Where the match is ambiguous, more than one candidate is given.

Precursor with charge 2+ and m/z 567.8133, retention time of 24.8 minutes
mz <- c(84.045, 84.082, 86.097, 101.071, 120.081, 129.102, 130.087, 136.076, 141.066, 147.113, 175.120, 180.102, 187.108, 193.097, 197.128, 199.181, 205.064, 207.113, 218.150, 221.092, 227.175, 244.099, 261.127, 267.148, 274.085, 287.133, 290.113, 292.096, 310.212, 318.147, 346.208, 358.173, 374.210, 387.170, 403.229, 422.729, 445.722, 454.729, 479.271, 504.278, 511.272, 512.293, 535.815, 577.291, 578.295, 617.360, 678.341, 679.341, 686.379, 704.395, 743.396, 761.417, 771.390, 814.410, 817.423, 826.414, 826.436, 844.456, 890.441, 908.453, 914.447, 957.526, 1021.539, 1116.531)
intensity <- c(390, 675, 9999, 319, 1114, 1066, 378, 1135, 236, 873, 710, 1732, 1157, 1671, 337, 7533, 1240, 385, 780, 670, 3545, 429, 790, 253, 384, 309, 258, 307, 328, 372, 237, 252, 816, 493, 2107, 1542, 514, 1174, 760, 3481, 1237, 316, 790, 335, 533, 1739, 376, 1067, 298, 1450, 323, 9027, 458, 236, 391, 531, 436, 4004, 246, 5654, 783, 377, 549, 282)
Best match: ILM[Oxidation]GSITGQAK
Estimated probability: 0.99
Alternatives: n/a
Chemical formula: C48H87N13O16S | Share of listed intensity explained: 79% | Backbone bonds with an ion: 10 of 10 | Measured neutral mass: 1133.612 Da | Cleavage: one end was not made by the enzyme | Order not shown by the fragments: none
Ions assigned: {"y1+": 147.113, "y2+": 218.150, "y3+": 346.208, "y4+": 403.229, "y5+": 504.278, "y6+": 617.360, "y7+": 704.395, "y8+": 761.417, "y9+": 908.453, "y9++": 454.729, "y10+": 1021.539, "y10++": 511.272, "b2+": 227.175, "b3+": 374.210, "y1-H2O+": 129.102, "y1-NH3+": 130.087, "y7-H2O+": 686.379, "y9-CH4SO+": 844.456, "y9-H2O+": 890.441, "y9-CH4SO++": 422.729, "y9-H2O++": 445.722, "y10-CH4SO++": 479.271, "b3-CH4SO+": 310.212, "a2+": 199.181, "parent-CH4SO++": 535.815, "internal M[Oxidation]G": 205.064, "internal LM[Oxidation]": 261.127, "internal M[Oxidation]GS-H2O": 274.085, "internal TGQ": 287.133, "internal M[Oxidation]GS": 292.096, "internal LM[Oxidation]G": 318.147, "internal TGQA": 358.173, "immonium Q-NH3": 84.045, "immonium K-NH3": 84.082, "immonium L/I": 86.097, "immonium Q": 101.071}

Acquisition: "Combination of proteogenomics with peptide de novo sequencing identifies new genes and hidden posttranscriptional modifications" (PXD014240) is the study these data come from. This sample is of Sordaria macrospora origin. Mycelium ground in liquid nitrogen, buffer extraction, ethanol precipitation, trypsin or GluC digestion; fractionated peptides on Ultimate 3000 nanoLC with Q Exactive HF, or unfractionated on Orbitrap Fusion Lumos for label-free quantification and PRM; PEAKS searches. Recorded for this sample: strain: R19027 (wild type); genotype: wild type; genome: PRJNA391581; material: mycelium; time: 7 days; medium: BMM liquid medium; method: trypsin digestion, pH 8. Peptides were generated by digestion with trypsin.